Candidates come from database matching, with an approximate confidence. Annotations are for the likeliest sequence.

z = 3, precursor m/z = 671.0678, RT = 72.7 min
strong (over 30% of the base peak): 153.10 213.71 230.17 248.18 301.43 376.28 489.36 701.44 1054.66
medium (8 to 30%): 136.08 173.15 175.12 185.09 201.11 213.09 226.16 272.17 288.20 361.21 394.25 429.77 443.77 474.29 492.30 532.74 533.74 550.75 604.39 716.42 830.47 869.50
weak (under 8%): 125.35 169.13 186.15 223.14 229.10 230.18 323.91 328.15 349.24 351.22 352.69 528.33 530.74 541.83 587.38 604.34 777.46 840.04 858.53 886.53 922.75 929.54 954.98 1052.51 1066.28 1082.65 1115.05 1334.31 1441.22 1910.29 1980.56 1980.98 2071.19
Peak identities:
mz,ion
376.28,y1
489.36,y2
604.39,y3
701.44,y4
351.22,y4 2+
929.54,y6
886.53,b6
443.77,b6 2+
492.30,b7 2+
1082.65,b8
541.83,b8 2+
869.50,b6-NH3
858.53,a6
1054.66,a8
230.17,cleaved tag
Candidate: [+229.1629]-SRLQTAPVPMPDLK[+229.1629]
Match probability: 0.99
Molecular formula: C84[13C]8H157N21[15N]2O24S
Theoretical neutral mass: 2010.1702 Da
Bond coverage: 7 of 13
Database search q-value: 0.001
Species: Mus musculus

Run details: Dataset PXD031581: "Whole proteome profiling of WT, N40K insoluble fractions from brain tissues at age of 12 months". The origin of the sample is Mus musculus. Proteins were cut into peptides with trypsin. Instrument = Q Exactive HF; fragmentation = HCD.